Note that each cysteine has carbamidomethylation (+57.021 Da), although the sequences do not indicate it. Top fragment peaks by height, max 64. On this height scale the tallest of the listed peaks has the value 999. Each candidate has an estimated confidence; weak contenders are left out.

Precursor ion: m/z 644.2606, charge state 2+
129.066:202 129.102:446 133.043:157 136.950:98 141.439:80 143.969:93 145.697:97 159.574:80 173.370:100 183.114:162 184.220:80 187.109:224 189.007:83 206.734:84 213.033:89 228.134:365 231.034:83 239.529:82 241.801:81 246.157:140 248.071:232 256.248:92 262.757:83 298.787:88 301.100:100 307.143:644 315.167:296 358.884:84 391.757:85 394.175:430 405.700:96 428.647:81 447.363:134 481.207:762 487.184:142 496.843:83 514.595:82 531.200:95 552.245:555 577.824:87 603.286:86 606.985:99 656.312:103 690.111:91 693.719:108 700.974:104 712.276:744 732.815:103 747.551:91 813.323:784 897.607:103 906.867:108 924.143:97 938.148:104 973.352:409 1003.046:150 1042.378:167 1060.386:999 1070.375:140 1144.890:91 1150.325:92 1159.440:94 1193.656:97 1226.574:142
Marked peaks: 307.143 y2 +CK, 394.175 y3 +S, 481.207 y4 +S, 552.245 y5 +A, 712.276 y6 +C, 813.323 y7 +T, 973.352 y8 +C, 487.184 y8++, 1060.386 y9 +S, 129.066 b2 +AG, 228.134 b3 +V, 315.167 b4 +S, 129.102 y1-H2O, 1042.378 y9-H2O, 187.109 internal VS, 248.071 internal SC, 133.043 Imm-C(cam)
Top candidate: AGVSCTCASSCK [99%]
Modifications: only the fixed ones
Elemental formula: C47H82N16O20S3
Calculated monoisotopic mass: 1286.5053 Da
Share of listed intensity explained: 62%
Bond coverage: 9 of 11
Protein: Metallothionein-1G (MT1G, P13640)
Measured neutral mass: 1286.507 Da
Order taken from the database: A1-G2, C11-K12

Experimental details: The specimen is from Homo sapiens. Experimental condition: clinical group: histologically normal; time: fetal; material: liver; extract: basic reversed-phase peptide fractionation; method: basic reversed-phase fractionation, LTQ Orbitrap Elite; fraction: 10. The technique used to fragment the peptides was HCD.